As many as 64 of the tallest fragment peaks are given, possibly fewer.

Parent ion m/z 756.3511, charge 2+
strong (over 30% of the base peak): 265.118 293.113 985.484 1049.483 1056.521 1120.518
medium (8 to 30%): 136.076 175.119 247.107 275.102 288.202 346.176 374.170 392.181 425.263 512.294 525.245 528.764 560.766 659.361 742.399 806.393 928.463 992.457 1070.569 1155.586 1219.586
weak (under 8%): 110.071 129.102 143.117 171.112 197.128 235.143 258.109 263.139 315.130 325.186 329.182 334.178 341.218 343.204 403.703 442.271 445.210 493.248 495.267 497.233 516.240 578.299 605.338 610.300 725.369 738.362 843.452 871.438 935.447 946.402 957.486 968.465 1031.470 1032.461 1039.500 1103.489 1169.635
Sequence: EYVAGGEM(ox)FSHLR - 99%
Mods: oxidation on M8
Error: +0.1 ppm
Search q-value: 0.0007
Protein: cAMP-dependent protein kinase catalytic subunit alpha (Prkaca, P05132)
Neutral mass: 1510.688 Da
Specificity: one end was not made by the enzyme
Residues the ladder does not order: E1-Y2
Annotation: y1 = 175.12, y2 = 288.20, y3 = 425.26, y4 = 512.29, y5 = 659.36, y6 = 806.39, y6²⁺ = 403.70, y7 = 935.45, y8 = 992.46, y9 = 1049.48, y9²⁺ = 525.25, y10 = 1120.52, y10²⁺ = 560.77, y11 = 1219.59, y11²⁺ = 610.30, b2 = 293.11, b3 = 392.18, y4-NH3 = 495.27, y6-CH4SO = 742.40, y7-CH4SO = 871.44, y8-CH4SO = 928.46, y9-CH4SO = 985.48, y9-H2O = 1031.47, y9-NH3 = 1032.46, y9-CH4SO²⁺ = 493.25, y9-H2O²⁺ = 516.24, y10-CH4SO = 1056.52, y10-NH3 = 1103.49, y10-CH4SO²⁺ = 528.76, y11-CH4SO = 1155.59, y11-CH4SO²⁺ = 578.30, b2-H2O = 275.10, b3-H2O = 374.17, b4-H2O = 445.21, a2 = 265.12, VA-CO internal = 143.12, VA internal = 171.11, YV-CO internal = 235.14, YV internal = 263.14, AGGE internal = 315.13, YVA internal = 334.18, immonium H = 110.07, immonium Y = 136.08

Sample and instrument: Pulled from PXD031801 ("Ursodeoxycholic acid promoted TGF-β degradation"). The sample was taken from Mus musculus. The digesting enzyme was trypsin. The measurements used Orbitrap Fusion Lumos as the mass spectrometer and HCD for fragmentation.